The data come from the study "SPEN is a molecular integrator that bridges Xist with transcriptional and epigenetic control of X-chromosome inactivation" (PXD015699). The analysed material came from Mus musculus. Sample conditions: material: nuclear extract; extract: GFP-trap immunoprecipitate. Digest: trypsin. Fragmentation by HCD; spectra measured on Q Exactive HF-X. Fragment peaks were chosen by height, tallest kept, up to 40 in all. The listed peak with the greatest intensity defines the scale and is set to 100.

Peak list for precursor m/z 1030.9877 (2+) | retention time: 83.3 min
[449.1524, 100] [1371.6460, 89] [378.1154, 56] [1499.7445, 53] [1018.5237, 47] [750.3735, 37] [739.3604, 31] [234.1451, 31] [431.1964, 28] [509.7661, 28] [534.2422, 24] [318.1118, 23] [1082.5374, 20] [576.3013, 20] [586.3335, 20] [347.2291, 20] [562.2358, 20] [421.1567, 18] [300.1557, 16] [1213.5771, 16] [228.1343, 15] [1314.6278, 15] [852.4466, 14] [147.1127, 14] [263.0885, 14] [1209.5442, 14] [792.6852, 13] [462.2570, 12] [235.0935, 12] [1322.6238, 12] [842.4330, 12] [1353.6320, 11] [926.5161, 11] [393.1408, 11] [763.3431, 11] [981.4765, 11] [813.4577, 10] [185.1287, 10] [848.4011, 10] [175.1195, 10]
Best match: MMDAIKGTMTEIYNDLSK
Match confidence: 99%
Formula: C87H145N21O30S3 | Monoisotopic mass: 2059.9628 Da | Error: -1.0 ppm | Bond coverage: 15 of 17 | Protein match: Protein kinase C binding protein 1 (Zmynd8, Q80Y82) | Position in protein: 969-986 | Species: Mus musculus | Precursor neutral mass: 2059.961 Da | Residues whose order the peaks leave open: T10-E11
Explained peaks: y1 +K = 147.1127; y2 +S = 234.1451; y3 +L = 347.2291; y4 +D = 462.2570; y5 +N = 576.3013; y6 +Y = 739.3604; y7 +I = 852.4466; y9 +TE = 1082.5374; y10 +M = 1213.5771; y11 +T = 1314.6278; y12 +G = 1371.6460; y13 +K = 1499.7445; y13(2+) = 750.3735; y15(2+) +AI = 842.4330; b2 +MM = 263.0885; b3 +D = 378.1154; b4 +A = 449.1524; b5 +I = 562.2358; b8 +KGT = 848.4011; b12 = 1322.6238; y12-H2O = 1353.6320; a2 = 235.0935; a4 = 421.1567; a5 = 534.2422; AI internal = 185.1287; DAI internal = 300.1557; MDA internal = 318.1118; YND internal = 393.1408; MDAI internal = 431.1964